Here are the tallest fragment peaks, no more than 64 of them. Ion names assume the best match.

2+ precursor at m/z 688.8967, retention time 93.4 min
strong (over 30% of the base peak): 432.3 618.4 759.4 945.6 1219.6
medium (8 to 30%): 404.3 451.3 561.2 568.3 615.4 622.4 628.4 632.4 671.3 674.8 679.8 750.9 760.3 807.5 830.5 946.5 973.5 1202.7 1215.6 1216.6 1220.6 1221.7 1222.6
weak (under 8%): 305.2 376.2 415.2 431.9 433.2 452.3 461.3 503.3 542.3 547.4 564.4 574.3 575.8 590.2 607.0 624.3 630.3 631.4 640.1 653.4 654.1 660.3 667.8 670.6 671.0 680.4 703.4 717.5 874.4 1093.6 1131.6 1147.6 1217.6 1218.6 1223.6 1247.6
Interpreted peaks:
| m/z | ion |
|---|---|
| 432.3 | y3 +WAR |
| 547.4 | y4 +D |
| 660.3 | y5 +L |
| 759.4 | y6 +V |
| 874.4 | y7 +D |
| 973.5 | y8 +V |
| 404.3 | b1 +[TMTpro]-V |
| 503.3 | b2 +V |
| 618.4 | b3 +D |
| 717.5 | b4 +V |
| 830.5 | b5 +L |
| 945.6 | b6 +D |
| 1131.6 | b7 +W |
| 1202.7 | b8 +A |
| 415.2 | y3-NH3 |
| 376.2 | a1 |
| 679.8 | precursor-H2O^2 |
| 433.2 | y3 13C |
| 760.3 | y6 13C |
| 946.5 | b6 13C |
Sequences that fit:
1) [TMTpro]-VVDVLDWAR (confident)
Bonds covered: 8 of 8
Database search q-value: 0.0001
Organism: Streptomyces formicae
Precursor neutral mass: 1375.779 Da

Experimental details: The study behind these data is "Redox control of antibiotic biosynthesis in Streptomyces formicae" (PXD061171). Sampled organism(s): Streptomyces formicae. Recorded for this sample: material: whole-cell biomass; medium: SFM agar; time: 5 days growth. Protease used: trypsin. Instrument: Orbitrap Eclipse, CID. The fragment scans are low resolution (about ±0.5 m/z).